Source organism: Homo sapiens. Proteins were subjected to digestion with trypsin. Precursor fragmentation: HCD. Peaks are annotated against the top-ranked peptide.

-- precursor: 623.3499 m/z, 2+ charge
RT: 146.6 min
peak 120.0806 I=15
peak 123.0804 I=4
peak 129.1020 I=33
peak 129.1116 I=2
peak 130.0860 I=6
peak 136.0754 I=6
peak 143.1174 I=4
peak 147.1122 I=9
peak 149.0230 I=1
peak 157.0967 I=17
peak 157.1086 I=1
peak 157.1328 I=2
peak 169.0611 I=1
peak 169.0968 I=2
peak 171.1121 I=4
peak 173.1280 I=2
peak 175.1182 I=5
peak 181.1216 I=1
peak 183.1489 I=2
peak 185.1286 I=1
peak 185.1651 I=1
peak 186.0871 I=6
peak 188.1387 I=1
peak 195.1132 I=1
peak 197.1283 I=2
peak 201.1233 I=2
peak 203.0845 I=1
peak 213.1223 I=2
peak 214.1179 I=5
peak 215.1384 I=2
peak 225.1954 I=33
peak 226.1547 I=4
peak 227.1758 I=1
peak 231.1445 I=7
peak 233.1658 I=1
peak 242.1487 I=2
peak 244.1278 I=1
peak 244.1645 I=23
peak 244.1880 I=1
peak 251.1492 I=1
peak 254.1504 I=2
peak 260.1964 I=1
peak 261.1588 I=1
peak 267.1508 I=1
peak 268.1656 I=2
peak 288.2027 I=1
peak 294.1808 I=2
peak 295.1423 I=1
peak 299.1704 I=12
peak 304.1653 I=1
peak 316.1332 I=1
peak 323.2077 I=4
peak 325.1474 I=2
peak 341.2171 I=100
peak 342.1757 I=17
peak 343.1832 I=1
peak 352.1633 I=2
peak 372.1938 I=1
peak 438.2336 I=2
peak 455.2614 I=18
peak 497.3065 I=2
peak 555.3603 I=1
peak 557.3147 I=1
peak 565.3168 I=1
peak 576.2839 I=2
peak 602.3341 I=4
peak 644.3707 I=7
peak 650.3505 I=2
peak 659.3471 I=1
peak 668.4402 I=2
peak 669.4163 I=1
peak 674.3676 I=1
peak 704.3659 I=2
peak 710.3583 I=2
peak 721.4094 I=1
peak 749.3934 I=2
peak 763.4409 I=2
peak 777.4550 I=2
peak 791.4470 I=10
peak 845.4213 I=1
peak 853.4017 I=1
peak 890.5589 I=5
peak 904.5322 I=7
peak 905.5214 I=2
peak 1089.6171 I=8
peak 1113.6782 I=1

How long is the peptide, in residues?
Residue count: 11.

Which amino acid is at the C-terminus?
Lysine, K.

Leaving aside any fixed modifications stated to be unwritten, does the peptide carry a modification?
Yes. Reportable: carbamylation on the N-terminus.

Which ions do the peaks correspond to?
147.1122 is y1; 244.1645 is y2; 341.2171 is y3; 497.3065 is y5; 644.3707 is y6; 791.4470 is y7; 904.5322 is y8; 1089.6171 is y10; 157.0967 is b1; 214.1179 is b2; 342.1757 is b3; 455.2614 is b4; 602.3341 is b5; 749.3934 is b6; 130.0860 is y1-NH3; 226.1547 is y2-H2O; 323.2077 is y3-H2O; 325.1474 is b3-NH3; 438.2336 is b4-NH3; 129.1020 is a1; 186.0871 is internal GQ; 195.1132 is internal PP; 197.1283 is internal VP; 233.1658 is internal LF-CO; 242.1487 is internal QL; 254.1504 is internal GVP; 261.1588 is internal LF; 267.1508 is internal FF-CO; 294.1808 is internal VPP; 295.1423 is internal FF; 299.1704 is internal GQL; 304.1653 is internal FGV; 352.1633 is internal FFG; 120.0806 is Imm-F

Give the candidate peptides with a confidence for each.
{"[Carbamyl]-IGQLFFGVPPK": 0.99}

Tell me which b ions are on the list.
b1, b2, b3, b4, b5 and b6.

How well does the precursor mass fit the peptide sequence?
-5.2 ppm, based on a calculated m/z of 623.3531.

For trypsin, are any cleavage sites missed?
No, none.